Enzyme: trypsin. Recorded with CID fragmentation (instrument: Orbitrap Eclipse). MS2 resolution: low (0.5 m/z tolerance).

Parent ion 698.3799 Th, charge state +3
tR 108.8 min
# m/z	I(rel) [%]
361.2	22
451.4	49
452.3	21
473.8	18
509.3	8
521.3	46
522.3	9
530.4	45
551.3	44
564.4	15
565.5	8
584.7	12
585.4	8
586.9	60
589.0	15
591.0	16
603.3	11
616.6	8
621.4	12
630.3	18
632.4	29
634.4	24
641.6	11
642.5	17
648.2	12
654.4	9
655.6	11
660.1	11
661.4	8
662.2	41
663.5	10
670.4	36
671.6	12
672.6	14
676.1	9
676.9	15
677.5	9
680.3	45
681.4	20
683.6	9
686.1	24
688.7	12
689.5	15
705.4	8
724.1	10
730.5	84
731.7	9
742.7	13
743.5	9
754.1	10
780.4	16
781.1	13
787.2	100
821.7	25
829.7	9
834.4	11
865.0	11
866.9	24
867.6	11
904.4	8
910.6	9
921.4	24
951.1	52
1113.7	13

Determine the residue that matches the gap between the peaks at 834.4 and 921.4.
Observed 87.0, residue mass 87.0, matched to serine (S).

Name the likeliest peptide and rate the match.
(tmtpro)-GTSGPLELLSEALC(cam)SVR
Confidence: very high, 99%

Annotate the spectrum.
y3: 361.2
y4: 521.3
y5: 634.4
y6: 705.4
y7: 834.4
y8: 921.4
b8^2+: 530.4
b9^2+: 586.9
b12^2+: 730.5
b13^2+: 787.2
b15^2+: 910.6
b16-H2O^2+: 951.1
y16^2+ or b14^2+: 866.9

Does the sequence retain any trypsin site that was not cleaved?
No.

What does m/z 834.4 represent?
The signal at m/z 834.4 is annotated y7: the last 7 residues (EALCSVR), charge 1+.

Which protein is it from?
Phospholipid-transporting ATPase ABCA7 (ABCA7, Q8IZY2), residues 212 to 228.

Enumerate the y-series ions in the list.
y3, y4, y5, y6, y7 and y8.